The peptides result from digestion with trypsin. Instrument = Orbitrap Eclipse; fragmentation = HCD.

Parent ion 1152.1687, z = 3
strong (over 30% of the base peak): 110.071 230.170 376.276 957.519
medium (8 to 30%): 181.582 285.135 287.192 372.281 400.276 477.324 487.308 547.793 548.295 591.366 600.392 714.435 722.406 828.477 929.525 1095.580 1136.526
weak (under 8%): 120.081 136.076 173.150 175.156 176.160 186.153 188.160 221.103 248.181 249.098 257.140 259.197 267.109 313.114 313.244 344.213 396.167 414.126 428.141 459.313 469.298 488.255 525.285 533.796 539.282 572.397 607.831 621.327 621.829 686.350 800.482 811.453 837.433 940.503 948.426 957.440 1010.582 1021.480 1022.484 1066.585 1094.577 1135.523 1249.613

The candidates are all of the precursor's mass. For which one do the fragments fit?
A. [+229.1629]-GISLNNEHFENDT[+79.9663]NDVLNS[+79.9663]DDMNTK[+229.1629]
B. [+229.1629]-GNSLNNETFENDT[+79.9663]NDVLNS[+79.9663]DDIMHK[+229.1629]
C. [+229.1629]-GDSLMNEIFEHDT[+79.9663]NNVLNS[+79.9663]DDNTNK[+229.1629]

A, i.e. [+229.1629]-GISLNNEHFENDT[+79.9663]NDVLNS[+79.9663]DDMNTK[+229.1629].

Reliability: 99%
Ions assigned: 110.071 (immonium H), 120.081 (immonium F), 230.170 (cleaved tag), 249.098 (EH-H2O internal), 257.140 (HF-CO internal), 259.197 (a1+), 267.109 (EH internal), 285.135 (HF internal), 287.192 (b1+), 372.281 (a2+), 376.276 (y1+), 400.276 (b2+), 459.313 (a3+), 469.298 (b3-H2O+), 477.324 (y2+), 487.308 (b3+), 539.282 (b8-NH3++), 547.793 (b8++), 548.295 (b8++ iso1), 572.397 (a4+), 591.366 (y3+), 600.392 (b4+), 621.327 (b9++), 621.829 (b9++ iso1), 714.435 (b5+), 722.406 (y4+), 800.482 (a6+), 811.453 (b6-NH3+), 828.477 (b6+), 837.433 (y5+), 929.525 (a7+), 940.503 (b7-NH3+), 957.519 (b7+), 1021.480 (y7-H3PO4+), 1022.484 (y7-H3PO4+ iso1), 1066.585 (a8+), 1094.577 (b8+), 1095.580 (b8+ iso1), 1135.523 (y8-H3PO4+)